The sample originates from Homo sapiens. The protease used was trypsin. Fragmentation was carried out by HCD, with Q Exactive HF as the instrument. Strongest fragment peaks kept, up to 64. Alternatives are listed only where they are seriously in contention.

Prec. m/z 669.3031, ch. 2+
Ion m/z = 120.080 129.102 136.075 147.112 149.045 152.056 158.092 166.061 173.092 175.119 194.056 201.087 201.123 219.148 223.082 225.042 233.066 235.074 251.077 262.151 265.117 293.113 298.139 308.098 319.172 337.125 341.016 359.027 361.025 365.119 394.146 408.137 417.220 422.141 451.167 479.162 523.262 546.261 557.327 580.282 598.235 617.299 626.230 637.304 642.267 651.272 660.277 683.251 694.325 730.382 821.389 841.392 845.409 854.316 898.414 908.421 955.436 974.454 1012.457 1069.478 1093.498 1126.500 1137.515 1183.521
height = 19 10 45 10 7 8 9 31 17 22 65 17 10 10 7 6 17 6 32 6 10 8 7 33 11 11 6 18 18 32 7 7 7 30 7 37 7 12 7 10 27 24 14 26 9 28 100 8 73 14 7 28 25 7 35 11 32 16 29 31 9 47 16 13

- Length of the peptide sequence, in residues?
  Length: 11 residues.

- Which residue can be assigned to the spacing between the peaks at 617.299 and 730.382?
  The distance between the peaks is 113.083, which fits the residue mass of leucine or isoleucine (L/I), 113.084.

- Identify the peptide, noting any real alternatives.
  AEYEDLAEQNR
Assignment confidence: 99%

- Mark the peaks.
  136.08 imm(Y) | 158.09 y1-NH3 | 173.09 a2 | 175.12 y1 | 201.09 b2 | 417.22 y3 | 546.26 y4 | 617.30 y5 | 730.38 y6 | 845.41 y7 | 974.45 y8 | 1137.52 y9

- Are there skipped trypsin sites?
  Zero.

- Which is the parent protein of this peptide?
  Keratin, type I cytoskeletal 26 (KRT26, Q7Z3Y9), residues 261 to 271.

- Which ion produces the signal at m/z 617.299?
  Peak m/z 617.299 -> y5: the last 5 residues (AEQNR), charge 1+.

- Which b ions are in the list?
  b2.